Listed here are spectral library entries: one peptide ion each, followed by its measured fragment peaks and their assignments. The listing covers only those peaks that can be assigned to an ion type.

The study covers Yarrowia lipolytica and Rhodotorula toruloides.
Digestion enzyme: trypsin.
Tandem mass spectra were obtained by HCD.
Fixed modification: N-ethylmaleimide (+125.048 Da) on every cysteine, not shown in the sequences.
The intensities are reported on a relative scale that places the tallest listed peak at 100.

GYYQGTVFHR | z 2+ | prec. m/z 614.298
136.074 65 immonium Y
175.118 15 y(1)
193.096 32 a(2)
221.090 11 b(2)
292.128 21 int YQ
312.177 9 y(2)
384.154 10 b(3)
413.720 9 y(7)-H2O^2
414.210 17 y(7)-NH3^2
422.722 4 y(7)^2
459.245 19 y(3)
495.251 6 y(8)-H2O^2
504.256 28 y(8)^2
558.316 13 y(4)
605.299 6 p-H2O^2
605.786 7 p-NH3^2
659.361 13 y(5)
716.383 100 y(6)
826.435 4 y(7)-H2O
827.417 15 y(7)-NH3
844.441 53 y(7)
1007.506 27 y(8)
Probability correct: 99%

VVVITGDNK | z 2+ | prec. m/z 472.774
129.101 7 y(1)-H2O
147.112 3 y(1)
171.148 84 a(2)
185.164 15 int VI-CO
199.143 57 b(2)
213.159 8 int VI
244.129 3 y(2)-NH3
261.155 18 y(2)
274.102 3 int TGD
298.212 13 b(3)
314.206 2 int VIT
364.701 2 y(7)-H2O^2
376.182 3 y(3)
388.146 3 int TGDN
433.203 15 y(4)
516.242 3 y(5)-H2O
517.226 3 y(5)-NH3
534.251 53 y(5)
647.335 44 y(6)
728.392 5 y(7)-H2O
729.376 3 y(7)-NH3
746.403 100 y(7)
845.472 10 y(8)
Probability correct: 99%

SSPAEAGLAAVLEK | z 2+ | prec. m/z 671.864
129.101 8 y(1)-H2O
141.102 11 int PA-CO
147.112 17 y(1)
169.096 15 int PA
185.164 13 int VL-CO
213.159 10 int VL
298.138 17 int PAE
389.239 8 y(3)
559.352 6 y(5)
584.833 100 y(12)^2
630.384 9 y(6)
662.861 15 p-H2O^2
663.348 7 p-NH3^2
743.474 6 y(7)
800.488 30 y(8)
871.526 26 y(9)
1000.568 26 y(10)
1071.611 14 y(11)
1168.672 7 y(12)
1196.624 10 b(13)
Probability correct: 99%

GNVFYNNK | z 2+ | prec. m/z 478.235
120.080 16 immonium F
129.101 15 y(1)-H2O
136.075 100 immonium Y
147.112 9 y(1)
155.044 18 b(2)-NH3
172.071 58 b(2)
261.155 14 y(2)
271.138 15 b(3)
375.197 16 y(3)
538.262 68 y(4)
685.330 81 y(5)
784.403 23 y(6)
Probability correct: 99%

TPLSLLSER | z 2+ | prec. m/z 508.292
171.113 24 a(2)
173.128 11 int LS-CO
175.119 8 y(1)
183.149 12 int PL-CO
199.108 23 b(2)
201.123 14 int LS
211.144 10 int PL
294.182 5 b(3)-H2O
312.192 15 b(3)
381.214 7 b(4)-H2O
391.194 15 y(3)
399.224 8 b(4)
448.764 9 y(8)-H2O^2
457.769 83 y(8)^2
494.298 6 b(5)-H2O
499.288 23 p-H2O^2
504.278 30 y(4)
617.362 29 y(5)
704.393 100 y(6)
817.477 66 y(7)
914.529 10 y(8)
Probability correct: 99%

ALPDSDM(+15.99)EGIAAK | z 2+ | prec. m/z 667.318
129.101 3 y(1)-H2O
130.085 2 y(1)-NH3
147.111 5 y(1)
157.132 9 a(2)
185.127 3 b(2)
213.086 5 int PD
218.149 3 y(2)
289.186 3 y(3)
415.144 2 int PDSD
543.259 8 y(11)-CH4SO^2
566.254 8 y(11)-H2O^2
575.258 100 y(11)^2
631.804 2 y(12)^2
635.320 4 p-CH4SO^2
735.381 3 y(7)
932.364 2 b(9)
937.429 7 y(9)
988.459 2 y(10)-CH4SO
1052.459 7 y(10)
1085.512 3 y(11)-CH4SO
1149.508 16 y(11)
Probability correct: 99%